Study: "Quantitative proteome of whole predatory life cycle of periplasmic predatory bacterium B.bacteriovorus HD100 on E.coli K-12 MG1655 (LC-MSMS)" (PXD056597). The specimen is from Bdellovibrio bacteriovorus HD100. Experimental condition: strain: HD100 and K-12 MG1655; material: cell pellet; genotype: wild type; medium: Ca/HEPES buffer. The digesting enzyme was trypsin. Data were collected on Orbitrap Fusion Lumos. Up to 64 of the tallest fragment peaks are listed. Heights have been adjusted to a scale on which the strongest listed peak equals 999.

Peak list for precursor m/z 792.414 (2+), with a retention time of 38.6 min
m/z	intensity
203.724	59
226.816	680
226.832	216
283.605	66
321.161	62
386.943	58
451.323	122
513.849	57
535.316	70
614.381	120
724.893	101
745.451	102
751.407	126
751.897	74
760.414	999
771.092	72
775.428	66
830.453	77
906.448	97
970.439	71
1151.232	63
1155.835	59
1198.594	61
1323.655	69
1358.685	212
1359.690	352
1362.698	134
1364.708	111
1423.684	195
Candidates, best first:
* (tmtpro)-SM(ox)NTTDYK(tmtpro) (prob. 0.90)
Formula: C55[13C]14H112N12[15N]4O23S
Matched intensity: 33%
Cleavages seen: 3 of 7
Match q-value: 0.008
Protein: NolG efflux transporter (B9G79_10045, A0A1Z3N8S7)
Residues: 629-636
Protein's organism: Bdellovibrio bacteriovorus
Peak annotations: y1 (451.323); y2 (614.381); y4 (830.453); b6 (970.439); b6-CH4SO (906.448); precursor-CH4SO++ (760.414)